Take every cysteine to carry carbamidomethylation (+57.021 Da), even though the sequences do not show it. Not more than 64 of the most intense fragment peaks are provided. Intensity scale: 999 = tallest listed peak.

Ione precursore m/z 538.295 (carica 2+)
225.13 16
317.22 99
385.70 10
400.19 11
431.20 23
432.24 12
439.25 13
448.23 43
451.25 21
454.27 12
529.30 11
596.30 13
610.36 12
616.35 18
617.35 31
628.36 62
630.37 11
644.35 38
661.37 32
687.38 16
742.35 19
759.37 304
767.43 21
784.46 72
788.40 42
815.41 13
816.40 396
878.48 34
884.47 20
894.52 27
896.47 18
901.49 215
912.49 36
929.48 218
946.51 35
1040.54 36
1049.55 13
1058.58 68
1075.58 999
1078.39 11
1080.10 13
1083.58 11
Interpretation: YQRPVDGLK (99%)
Modified residues: none
Molecular formula: C48H78N14O14
Calculated mass: 1074.5822 Da
Share of listed intensity explained: 85%
Cleavages seen: 6 of 8
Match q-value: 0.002
Residues whose order the peaks leave open: Y1-Q2, P4-V5
Assignments:
1075.58: p+
816.40: b7+
759.37: b6+
929.48: b8+
901.49: a8+
317.22: y3+
784.46: y7+
628.36: y6+
448.23: b3+
788.40: a7+
644.35: b5+
894.52: y8-H2O+
431.20: b3-NH3+
767.43: y7-NH3+
742.35: b6-NH3+
616.35: a5+
432.24: y4+
610.36: y6-H2O+
529.30: p-H2O++
400.19: b7-NH3++

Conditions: The enzyme used for digestion was trypsin. The mass spectrometer was timsTOF Pro.